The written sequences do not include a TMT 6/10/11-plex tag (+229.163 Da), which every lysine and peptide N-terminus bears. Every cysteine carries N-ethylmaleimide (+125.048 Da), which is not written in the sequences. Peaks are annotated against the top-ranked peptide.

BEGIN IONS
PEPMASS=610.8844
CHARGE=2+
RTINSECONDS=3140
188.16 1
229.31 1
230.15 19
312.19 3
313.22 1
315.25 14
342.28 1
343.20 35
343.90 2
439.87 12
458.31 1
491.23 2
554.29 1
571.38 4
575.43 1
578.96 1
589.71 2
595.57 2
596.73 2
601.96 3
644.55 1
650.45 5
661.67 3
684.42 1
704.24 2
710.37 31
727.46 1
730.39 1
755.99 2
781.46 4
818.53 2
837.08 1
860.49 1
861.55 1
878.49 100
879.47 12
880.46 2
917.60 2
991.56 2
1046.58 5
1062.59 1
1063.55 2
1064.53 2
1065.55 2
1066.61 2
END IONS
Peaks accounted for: a1 315.25, b1 343.20, y8²⁺ 439.87, y5 571.38, parent-H2O²⁺ 601.96, b4 650.45, y7 781.46, b6 818.53, y8 878.49, y8 13C 879.47, b7 917.60, b8 1046.58
Putative IDs:
- LPPLPAVER (firm, 99%)
Mods: only the fixed ones
Calculated mass: 1219.7491 Da
Mass error: +4.2 ppm
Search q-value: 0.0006
Protein match: Double-stranded RNA-binding protein Staufen homolog 1 (Stau1, Q9Z108)
Location: 164-172
Protein's organism: Mus musculus
Observed mass: 1219.754 Da

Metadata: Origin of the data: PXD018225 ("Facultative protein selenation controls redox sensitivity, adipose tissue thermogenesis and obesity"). Source species: Mus musculus. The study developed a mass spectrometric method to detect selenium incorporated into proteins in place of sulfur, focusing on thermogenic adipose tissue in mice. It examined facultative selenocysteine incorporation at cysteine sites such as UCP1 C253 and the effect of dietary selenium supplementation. The protein sample was treated with trypsin for digestion. Instrument: LTQ Orbitrap Velos, CID. Fragment m/z values are accurate only to about 0.5.